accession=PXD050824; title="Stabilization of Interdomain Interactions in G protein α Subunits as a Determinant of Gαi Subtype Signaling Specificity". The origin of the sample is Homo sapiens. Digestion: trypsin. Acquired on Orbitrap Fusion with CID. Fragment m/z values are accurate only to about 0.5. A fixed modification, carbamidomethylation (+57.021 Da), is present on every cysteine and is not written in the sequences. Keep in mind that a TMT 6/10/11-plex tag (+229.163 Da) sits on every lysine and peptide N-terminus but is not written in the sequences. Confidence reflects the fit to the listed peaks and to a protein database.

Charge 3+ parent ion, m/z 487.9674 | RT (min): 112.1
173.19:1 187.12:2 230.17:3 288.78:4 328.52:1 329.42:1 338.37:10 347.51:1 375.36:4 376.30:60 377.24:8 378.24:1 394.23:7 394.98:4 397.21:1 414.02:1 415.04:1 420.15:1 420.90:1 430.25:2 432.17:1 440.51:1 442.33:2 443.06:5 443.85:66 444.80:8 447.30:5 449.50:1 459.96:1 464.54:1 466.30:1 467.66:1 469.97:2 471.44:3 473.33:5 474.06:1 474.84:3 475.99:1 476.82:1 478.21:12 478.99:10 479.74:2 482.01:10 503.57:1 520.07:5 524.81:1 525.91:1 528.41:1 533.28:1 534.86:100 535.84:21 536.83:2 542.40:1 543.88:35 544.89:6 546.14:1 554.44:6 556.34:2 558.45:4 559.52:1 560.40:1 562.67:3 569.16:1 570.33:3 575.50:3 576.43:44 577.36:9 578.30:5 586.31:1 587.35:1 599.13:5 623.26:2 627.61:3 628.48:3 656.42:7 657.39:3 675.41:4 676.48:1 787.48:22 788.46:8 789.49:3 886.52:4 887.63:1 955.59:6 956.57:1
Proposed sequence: QLAGGMVSLK
Probability correct: 0.99
Mods: only the fixed ones | Elemental formula: C59[13C]8H118N14[15N]2O17S | Calculated monoisotopic mass: 1460.8791 Da | Mass error: +0.9 ppm | Organism: Homo sapiens | Precursor neutral mass: 1460.880 Da | Order not fixed by the main ion series: Q1-G5, S8-L9
Annotation:
534.86 → b9-H2O(2+)
443.85 → b7(2+)
376.30 → y1
576.43 → y3
543.88 → b9(2+)
787.48 → b6
478.21 → b8-H2O(2+)
482.01 → precursor-H2O(3+)
338.37 → y4(2+)
577.36 → y3+i
377.24 → y1+i
788.46 → b6+i
656.42 → b5
394.23 → b6(2+)
955.59 → b8-H2O
558.45 → y3-H2O
288.78 → y3(2+)
675.41 → y4
886.52 → b7
887.63 → b7+i
676.48 → y4+i
559.52 → y3-H2O+i
956.57 → b8-H2O+i